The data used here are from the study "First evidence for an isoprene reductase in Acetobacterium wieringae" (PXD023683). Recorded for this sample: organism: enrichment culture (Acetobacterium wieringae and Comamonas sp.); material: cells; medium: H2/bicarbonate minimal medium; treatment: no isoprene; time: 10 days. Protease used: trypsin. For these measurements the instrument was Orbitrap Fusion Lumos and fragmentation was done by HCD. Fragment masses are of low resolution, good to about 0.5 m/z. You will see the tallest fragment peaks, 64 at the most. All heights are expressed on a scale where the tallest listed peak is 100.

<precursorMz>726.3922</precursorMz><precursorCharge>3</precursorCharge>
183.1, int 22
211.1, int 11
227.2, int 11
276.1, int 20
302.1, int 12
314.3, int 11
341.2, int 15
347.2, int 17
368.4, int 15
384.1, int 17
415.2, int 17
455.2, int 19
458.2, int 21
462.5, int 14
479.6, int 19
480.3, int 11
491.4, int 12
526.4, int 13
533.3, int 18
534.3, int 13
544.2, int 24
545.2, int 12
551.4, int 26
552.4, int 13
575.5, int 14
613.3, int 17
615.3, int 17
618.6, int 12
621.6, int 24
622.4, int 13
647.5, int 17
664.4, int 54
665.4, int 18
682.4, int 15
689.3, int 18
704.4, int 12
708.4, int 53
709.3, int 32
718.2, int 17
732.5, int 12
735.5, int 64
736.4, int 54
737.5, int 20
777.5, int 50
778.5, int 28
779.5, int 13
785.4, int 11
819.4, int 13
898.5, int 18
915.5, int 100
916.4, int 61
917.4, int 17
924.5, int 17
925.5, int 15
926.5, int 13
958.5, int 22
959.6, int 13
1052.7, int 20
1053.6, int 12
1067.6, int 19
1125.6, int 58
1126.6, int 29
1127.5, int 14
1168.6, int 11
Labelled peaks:
347.2: y3
915.5: y8
1125.6: y10
183.1: b3^2
551.4: b5
664.4: b6
777.5: b7
924.5: b8
1052.7: b9
575.5: b10^2
211.1: b2-NH3
276.1: y2 or b5^2
552.4: b5+i
665.4: b6+i
778.5: b7+i
916.4: y8+i
1053.6: b9+i
1126.6: y10+i
Top candidate: NIHSVLIFQPLPDQIDAEK
Est. probability: 99%
Modifications: none; Elemental formula: C99H157N25O30; Calculated mass: 2176.1528 Da; Error: +0.9 ppm; Precursor neutral mass: 2176.155 Da; Order not shown by the fragments: N1-H3, S4-V5, P12-D16, A17-K19